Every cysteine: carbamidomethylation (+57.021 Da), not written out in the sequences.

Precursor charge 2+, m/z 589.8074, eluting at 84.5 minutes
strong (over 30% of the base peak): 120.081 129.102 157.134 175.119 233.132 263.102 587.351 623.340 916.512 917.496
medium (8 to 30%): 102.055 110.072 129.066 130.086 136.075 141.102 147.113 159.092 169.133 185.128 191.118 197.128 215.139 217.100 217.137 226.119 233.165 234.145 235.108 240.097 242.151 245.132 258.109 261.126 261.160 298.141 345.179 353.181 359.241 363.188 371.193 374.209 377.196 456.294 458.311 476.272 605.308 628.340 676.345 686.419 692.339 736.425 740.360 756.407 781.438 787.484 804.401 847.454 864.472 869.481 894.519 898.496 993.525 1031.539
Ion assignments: 175.12 y1+ +R, 359.24 y3+ +AL, 458.31 y4+ +V, 587.35 y5+ +E, 686.42 y6+ +V, 916.51 y8+ +ET, 1031.54 y9+ +D, 263.10 b2+ +FD, 898.50 y8-H2O+, 235.11 a2+, 102.06 E immonium, 120.08 F immonium
Ranked matches:
  FDETVEVALR (99%)
Chemical formula: C52H83N13O18
Backbone bonds with an ion: 7 of 9
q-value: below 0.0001
From protein: Large ribosomal subunit protein uL1 (rplA, A0AAI8MNV4)
Residues: 39-48
Probably mixed in: AIEQIFIESK/2 at m/z 589.33, with 147.11 y1+, 185.13 b2+, 234.15 y2+, 363.19 y3+, 476.27 y4+, 623.34 y5+, 736.43 y6+, 993.53 y8+

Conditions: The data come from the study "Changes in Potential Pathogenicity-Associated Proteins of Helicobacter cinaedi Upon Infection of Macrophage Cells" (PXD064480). The analysed material came from Helicobacter cinaedi CCUG 18818 = ATCC BAA-847. Proteome of Helicobacter cinaedi strain BAA-847 was profiled under standard culture conditions and after 24 h infection of M1-type macrophages derived from donor blood, to find proteins linked to pathogenicity and foam cell formation. Sample conditions: strain: ATCC BAA-847. The proteins had been digested by trypsin. Note that the instrument was Q Exactive HF.